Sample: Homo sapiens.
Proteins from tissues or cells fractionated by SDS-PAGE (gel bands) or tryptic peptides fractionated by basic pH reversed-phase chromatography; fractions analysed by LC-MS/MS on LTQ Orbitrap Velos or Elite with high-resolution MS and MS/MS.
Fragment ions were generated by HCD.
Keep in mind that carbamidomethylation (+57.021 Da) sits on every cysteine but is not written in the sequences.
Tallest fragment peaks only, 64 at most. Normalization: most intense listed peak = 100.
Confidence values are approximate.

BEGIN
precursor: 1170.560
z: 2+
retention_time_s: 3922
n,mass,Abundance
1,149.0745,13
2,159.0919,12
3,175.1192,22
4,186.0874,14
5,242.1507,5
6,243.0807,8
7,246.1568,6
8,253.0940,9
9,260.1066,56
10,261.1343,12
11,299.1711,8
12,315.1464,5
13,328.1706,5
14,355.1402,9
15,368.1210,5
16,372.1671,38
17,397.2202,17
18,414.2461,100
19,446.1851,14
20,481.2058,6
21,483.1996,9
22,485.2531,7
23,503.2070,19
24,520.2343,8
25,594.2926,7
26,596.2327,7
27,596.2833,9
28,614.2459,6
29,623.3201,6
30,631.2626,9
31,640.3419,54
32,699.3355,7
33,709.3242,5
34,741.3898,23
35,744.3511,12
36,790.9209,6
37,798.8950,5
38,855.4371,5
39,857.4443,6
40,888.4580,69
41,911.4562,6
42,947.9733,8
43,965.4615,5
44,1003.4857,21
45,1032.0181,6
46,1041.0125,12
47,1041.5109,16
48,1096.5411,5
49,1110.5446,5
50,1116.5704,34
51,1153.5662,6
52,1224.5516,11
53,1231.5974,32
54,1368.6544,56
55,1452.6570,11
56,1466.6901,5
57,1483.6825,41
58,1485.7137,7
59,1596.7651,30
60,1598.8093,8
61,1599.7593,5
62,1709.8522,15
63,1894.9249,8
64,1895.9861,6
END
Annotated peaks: 175.1192 = y1+; 246.1568 = y2+; 414.2461 = y4+; 640.3419 = y6+; 741.3898 = y7+; 888.4580 = y8+; 1003.4857 = y9+; 1116.5704 = y10+; 1231.5974 = y11+; 1368.6544 = y12+; 1483.6825 = y13+; 1596.7651 = y14+; 798.8950 = y14++; 1709.8522 = y15+; 855.4371 = y15++; 1894.9249 = y17+; 947.9733 = y17++; 1041.0125 = y18++; 260.1066 = b2+; 446.1851 = b3+; 503.2070 = b4+; 631.2626 = b5+; 744.3511 = b6+; 1224.5516 = b10+; 1452.6570 = b12+; 397.2202 = y4-NH3+; 623.3201 = y6-NH3+; 243.0807 = b2-NH3+; 614.2459 = b5-NH3+; 186.0874 = GQ internal; 242.1507 = QL internal; 253.0940 = DH internal; 299.1711 = GQL internal; 315.1464 = QW internal; 368.1210 = DHD internal; 372.1671 = QWG internal; 481.2058 = LDHD internal; 485.2531 = WGQL internal; 159.0919 = imm. W; 1041.5109 = y18++ isotope
Peptide call: MQWGQLLDHDLDFTPEPAAR (prob. 99%)
PTMs: none | Formula: C104H154N28O32S | Theoretical neutral mass: 2339.1005 Da | From protein: Myeloperoxidase (MPO, P05164) | Taxon: Homo sapiens | Measured neutral mass: 2339.105 Da